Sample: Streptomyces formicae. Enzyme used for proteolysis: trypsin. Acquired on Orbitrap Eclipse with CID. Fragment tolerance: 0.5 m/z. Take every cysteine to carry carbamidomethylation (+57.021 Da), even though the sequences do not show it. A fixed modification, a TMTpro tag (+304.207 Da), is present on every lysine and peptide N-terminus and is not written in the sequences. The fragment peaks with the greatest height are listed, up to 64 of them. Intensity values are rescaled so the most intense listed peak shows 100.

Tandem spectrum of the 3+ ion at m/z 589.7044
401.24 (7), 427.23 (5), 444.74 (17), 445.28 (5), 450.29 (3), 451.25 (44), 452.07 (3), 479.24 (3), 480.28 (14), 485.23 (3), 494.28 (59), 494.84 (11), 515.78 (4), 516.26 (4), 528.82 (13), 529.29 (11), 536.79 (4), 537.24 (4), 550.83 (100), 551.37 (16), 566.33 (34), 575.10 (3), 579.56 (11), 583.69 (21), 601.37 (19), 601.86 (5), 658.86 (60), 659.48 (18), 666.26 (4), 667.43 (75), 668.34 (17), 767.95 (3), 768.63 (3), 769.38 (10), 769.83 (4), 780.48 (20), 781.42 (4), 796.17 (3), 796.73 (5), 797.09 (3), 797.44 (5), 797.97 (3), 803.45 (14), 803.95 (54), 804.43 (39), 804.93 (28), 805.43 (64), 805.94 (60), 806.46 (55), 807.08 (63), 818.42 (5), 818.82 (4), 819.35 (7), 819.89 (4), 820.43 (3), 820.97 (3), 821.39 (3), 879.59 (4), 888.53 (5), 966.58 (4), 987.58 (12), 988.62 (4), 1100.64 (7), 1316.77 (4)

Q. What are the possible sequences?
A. RQVLSVITDK (confident, 99%)

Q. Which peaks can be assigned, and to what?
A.
* 401.24 = b4 2+
* 444.74 = b5 2+
* 451.25 = y1
* 452.07 = y1 isotope
* 494.28 = b6 2+
* 550.83 = b7 2+
* 566.33 = y2
* 583.69 = precursor-H2O 3+
* 601.37 = b8 2+
* 658.86 = b9 2+
* 667.43 = y3
* 668.34 = y3 isotope
* 780.48 = y4
* 781.42 = y4 isotope
* 879.59 = y5
* 888.53 = b5
* 966.58 = y6
* 987.58 = b6
* 988.62 = b6 isotope
* 1100.64 = b7
* 1316.77 = b9

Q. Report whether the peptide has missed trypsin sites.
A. Yes: after R1 (1 in all).

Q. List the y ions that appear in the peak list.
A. y1, y2, y3, y4, y5 and y6.

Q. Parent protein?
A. Large ribosomal subunit protein bL17 (rplQ, A0A291QDQ5), residues 64 to 73.